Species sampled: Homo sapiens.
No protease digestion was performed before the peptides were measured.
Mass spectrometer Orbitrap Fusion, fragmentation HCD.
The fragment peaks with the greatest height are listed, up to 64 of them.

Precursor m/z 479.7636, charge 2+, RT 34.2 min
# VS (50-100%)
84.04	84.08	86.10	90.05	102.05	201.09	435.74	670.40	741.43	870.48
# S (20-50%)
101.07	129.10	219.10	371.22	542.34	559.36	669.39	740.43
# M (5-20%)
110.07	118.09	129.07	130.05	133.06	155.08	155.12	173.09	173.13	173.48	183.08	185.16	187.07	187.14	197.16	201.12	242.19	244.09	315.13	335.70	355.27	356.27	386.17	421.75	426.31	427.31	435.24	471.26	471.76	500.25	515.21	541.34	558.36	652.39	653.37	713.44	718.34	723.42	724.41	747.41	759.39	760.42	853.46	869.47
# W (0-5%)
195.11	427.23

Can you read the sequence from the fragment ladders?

With m/z 479.7636 and charge 2+, the precursor has a neutral mass of 957.513 Da.

b fragments, read from the N-terminus, starting with one proton (1.007):
b2 242.19: +241.18 = possibly K + L/I (order not shown)
b3 355.27: +113.08 = L/I
b4 426.31: +71.04 = A
b5 541.34: +115.03 = D
b6 669.39: +128.05 = Q
b7 740.43: +71.04 = A
b8 869.47: +129.04 = E
Final b -> MH+ less water: 71.04 = A

So far the sequence reads {241.18}LADQAEA, with masses in place of the unread parts. Any L could be I.

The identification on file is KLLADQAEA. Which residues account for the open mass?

KL weighs 241.179, for the gap of 241.18.
Its calculated mass is 957.513 Da, and the precursor gives 957.513.

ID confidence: firm
Fragment assignments:
- immonium E-18, 84.04
- y2-18, 201.09
- immonium E, 102.05
- y1, 90.05
- immonium K-17, 84.08
- immonium L/I, 86.10
- b7, 740.43
- immonium Q, 101.07
- y2, 219.10
- b6, 669.39
- b4, 426.31
- b3, 355.27
- int. ADQ, 315.13
- b2, 242.19
- b5, 541.34
- b8, 869.47
- y5-18, 515.21
- int. ADQA, 386.17
- b8^2, 435.24